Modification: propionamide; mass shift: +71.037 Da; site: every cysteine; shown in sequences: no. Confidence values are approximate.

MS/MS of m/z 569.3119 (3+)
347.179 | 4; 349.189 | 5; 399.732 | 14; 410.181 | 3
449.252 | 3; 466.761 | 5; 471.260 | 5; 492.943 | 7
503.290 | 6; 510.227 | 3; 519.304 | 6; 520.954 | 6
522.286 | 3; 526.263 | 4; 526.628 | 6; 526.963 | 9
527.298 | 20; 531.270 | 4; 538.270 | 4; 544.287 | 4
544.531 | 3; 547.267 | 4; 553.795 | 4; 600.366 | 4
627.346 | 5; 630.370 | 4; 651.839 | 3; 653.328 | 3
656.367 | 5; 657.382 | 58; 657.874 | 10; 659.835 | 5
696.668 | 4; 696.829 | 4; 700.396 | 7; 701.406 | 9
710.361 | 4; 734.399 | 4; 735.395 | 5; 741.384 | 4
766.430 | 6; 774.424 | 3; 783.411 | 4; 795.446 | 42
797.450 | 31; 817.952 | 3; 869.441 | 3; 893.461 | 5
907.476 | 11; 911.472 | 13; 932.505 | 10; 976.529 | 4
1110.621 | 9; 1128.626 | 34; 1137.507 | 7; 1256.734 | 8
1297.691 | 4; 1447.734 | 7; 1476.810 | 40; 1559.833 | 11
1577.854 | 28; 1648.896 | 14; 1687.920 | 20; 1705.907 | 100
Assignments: 349.19 int. YGK; 466.76 y8²⁺; 492.94 y13³⁺; 526.63 y14³⁺; 526.96 y14³⁺ 13C; 657.38 y12²⁺; 659.84 b13²⁺; 774.42 b8; 795.45 y7; 893.46 b9-H2O; 911.47 b9; 932.51 y8; 1128.63 y10; 1256.73 y11; 1476.81 y13; 1559.83 b15; 1577.85 y14; 1648.90 y15; 1705.91 precursor
Candidate: GATYGKPVHHGVNQLK - confident
Mods: none | Monoisotopic mass: 1704.9060 Da | Precursor mass error: +4.6 ppm | Matched intensity: 59% | Backbone bonds with an ion: 10 of 15 | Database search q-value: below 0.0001 | Order not shown by the fragments: P7-V8, H10-N13, Q14-L15

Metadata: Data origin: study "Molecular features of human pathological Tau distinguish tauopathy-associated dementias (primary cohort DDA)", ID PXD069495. organism=Homo sapiens. Protease used: trypsin. Analysis was carried out on timsTOF Pro.